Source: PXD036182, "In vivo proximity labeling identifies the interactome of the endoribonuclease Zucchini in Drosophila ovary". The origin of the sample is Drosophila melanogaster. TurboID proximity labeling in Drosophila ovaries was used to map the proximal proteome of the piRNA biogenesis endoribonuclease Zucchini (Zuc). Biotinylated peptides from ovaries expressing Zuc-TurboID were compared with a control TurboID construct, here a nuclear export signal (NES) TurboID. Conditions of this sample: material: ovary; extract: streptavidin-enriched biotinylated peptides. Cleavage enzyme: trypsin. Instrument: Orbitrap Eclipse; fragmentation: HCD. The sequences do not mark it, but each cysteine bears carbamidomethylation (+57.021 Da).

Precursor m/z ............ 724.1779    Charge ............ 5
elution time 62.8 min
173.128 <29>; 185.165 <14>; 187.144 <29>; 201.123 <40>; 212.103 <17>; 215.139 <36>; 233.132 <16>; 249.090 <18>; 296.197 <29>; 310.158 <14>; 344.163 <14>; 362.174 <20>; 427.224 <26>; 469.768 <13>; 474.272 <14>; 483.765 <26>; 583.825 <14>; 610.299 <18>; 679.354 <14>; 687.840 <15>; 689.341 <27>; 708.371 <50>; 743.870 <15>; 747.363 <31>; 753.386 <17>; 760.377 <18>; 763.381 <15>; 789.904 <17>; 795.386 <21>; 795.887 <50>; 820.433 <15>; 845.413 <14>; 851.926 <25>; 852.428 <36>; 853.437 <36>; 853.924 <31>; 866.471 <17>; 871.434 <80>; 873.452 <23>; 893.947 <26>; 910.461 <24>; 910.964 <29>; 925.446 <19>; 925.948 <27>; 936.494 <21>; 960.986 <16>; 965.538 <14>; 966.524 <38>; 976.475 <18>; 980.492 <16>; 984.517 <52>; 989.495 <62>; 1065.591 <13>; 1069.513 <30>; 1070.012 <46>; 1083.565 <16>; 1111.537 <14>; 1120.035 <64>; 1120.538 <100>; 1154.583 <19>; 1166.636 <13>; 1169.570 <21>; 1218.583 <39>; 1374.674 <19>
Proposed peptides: {"LSLPNIKEGVDIVTCGTLEYYDKTYDRINVK": "90%"}
Modifications: only the fixed ones | Error: +1.0 ppm | Backbone bonds with an ion: 9 of 30 | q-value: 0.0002 | Protein match: Eukaryotic translation initiation factor 3 subunit D-1 (eIF3d1, Q9VCK0) | Residues whose order the peaks leave open: L1-S2, L3-D11, E19-K31
Ions assigned: 173.13 = a2 | 201.12 = b2 | 296.20 = b3-H2O | 583.83 = b11^2 | 820.43 = b15^2 | 845.41 = y13-NH3^2 | 853.92 = y13^2 | 910.46 = y14^2 | 910.96 = y14^2 13C | 960.99 = y15^2 | 980.49 = y16-H2O^2 | 989.50 = y16^2 | 1069.51 = y17^2 | 1070.01 = y17^2 13C | 1120.04 = y18^2 | 1120.54 = y18^2 13C | 1166.64 = b11 | 1169.57 = y19^2